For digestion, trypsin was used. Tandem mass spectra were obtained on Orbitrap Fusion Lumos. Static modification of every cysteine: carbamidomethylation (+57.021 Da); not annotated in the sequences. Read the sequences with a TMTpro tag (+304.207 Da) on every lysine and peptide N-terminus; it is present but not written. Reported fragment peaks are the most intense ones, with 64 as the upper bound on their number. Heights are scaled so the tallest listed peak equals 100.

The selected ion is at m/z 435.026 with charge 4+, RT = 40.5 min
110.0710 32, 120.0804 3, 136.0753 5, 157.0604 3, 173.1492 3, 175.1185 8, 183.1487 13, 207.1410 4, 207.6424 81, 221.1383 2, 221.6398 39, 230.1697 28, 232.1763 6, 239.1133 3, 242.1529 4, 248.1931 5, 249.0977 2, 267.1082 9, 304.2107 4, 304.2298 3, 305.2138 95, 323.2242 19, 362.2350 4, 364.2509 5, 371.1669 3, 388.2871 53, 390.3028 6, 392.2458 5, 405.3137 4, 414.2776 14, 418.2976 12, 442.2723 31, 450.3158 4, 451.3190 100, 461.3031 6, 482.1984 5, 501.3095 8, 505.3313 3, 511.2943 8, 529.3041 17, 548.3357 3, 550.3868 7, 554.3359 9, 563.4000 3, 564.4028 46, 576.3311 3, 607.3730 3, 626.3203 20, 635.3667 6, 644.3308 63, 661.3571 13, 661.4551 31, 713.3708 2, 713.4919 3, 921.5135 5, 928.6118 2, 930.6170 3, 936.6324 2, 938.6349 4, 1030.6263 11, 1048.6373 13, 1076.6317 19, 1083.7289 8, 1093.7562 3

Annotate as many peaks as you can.
y1 = 451.3190; whole tag = 305.2138; b3 = 644.3308; y2 = 564.4028; b1++ = 221.6398; immonium H = 110.0710; y3 = 661.4551; b1 = 442.2723; b3-H2O = 626.3203; b4 = 1076.6317; b2 = 529.3041; a1 = 414.2776; a4 = 1048.6373; a2 = 501.3095; b2-H2O = 511.2943; int(SDK) = 635.3667; y4 = 1093.7562; int(DK) = 548.3357

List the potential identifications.
HSDKPLK - 99%

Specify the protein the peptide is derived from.
Tyrosine-protein kinase BAZ1B (Baz1b, Q9Z277), residues 398 to 404.

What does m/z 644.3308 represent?
For m/z 644.3308, the assignment is b3: the first 3 residues (HSD), charge 1+.

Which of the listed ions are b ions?
b1, b2, b3 and b4.

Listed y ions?
y1, y2, y3 and y4.